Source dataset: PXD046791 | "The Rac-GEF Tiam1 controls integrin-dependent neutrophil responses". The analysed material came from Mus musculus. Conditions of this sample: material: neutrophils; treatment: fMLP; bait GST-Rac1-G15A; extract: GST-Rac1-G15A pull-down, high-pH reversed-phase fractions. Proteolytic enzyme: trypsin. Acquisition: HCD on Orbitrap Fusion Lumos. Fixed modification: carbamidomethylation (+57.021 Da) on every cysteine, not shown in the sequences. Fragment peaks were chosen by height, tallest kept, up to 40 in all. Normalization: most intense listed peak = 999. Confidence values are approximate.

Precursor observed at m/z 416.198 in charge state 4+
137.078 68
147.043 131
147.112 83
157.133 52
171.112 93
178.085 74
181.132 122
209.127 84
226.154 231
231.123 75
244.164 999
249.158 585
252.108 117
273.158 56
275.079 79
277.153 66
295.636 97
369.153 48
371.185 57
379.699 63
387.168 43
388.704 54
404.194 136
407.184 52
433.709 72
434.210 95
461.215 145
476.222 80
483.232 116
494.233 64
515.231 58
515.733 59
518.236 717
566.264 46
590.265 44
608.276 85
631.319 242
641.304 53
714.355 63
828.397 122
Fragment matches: 147.112 is y1, 244.164 is y2, 404.194 is y3, 461.215 is y4, 518.236 is y5, 631.319 is y6, 515.231 is y9 2+, 277.153 is b2, 226.154 is y2-H2O, 387.168 is y3-NH3, 714.355 is y7-CH4SO, 828.397 is y8-CH4SO, 483.232 is y9-CH4SO 2+, 433.709 is b7-H2O 2+, 249.158 is a2, 171.112 is int. LG, 252.108 is int. HN, 275.079 is int. GGC, 494.233 is int. ADK(ac)H, 515.733 is y9 2+ M+1
Candidate: YIADK(ac)HNM(ox)LGGCPK - 0.50; alternatively (ac)-YIADKHNM(ox)LGGCPK - 0.35; alternatively none of these - 0.15
Neutral mass: 1660.763 Da